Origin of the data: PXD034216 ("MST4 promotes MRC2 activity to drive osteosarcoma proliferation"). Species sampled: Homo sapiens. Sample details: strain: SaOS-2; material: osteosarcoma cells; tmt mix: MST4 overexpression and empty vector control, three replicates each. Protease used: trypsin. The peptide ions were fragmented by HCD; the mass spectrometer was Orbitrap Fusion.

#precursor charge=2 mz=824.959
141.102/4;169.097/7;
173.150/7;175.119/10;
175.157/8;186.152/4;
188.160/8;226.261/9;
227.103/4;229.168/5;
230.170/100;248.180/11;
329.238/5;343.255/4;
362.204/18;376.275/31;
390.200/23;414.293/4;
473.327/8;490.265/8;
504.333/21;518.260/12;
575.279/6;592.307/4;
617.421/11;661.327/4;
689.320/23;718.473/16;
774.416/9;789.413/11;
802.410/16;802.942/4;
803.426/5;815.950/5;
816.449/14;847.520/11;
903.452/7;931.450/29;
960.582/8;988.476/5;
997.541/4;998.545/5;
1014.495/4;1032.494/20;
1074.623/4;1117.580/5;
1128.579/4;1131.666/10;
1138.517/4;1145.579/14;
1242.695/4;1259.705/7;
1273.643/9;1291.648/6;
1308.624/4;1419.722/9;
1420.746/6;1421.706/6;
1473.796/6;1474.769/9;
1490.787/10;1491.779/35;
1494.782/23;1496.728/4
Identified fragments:
ion	m/z
y1	376.275
y2	504.333
y3	617.421
y4	718.473
y5	847.520
y6	960.582
y7	1074.623
y8	1131.666
y9	1259.705
b1	390.200
b2	518.260
b3	575.279
b4	689.320
b5	802.410
b6	931.450
b7	1032.494
b8	1145.579
b9	1273.643
y9-NH3	1242.695
b7-H2O	1014.495
a1	362.204
a2	490.265
a4	661.327
a5	774.416
a6	903.452
a8	1117.580
precursor-H2O++	815.950
precursor-NH3++	816.449
cleaved tag	230.170
Best match: (tmt)-C(cam)QGNLETLQK(tmt)
Confidence: 0.99
Runners-up: none
Modified residues: a TMT 6/10/11-plex tag on the N-terminus, carbamidomethylation on C1 and a TMT 6/10/11-plex tag on K10
Share of listed intensity explained: 63%
Bond coverage: 9 of 9
Organism: Homo sapiens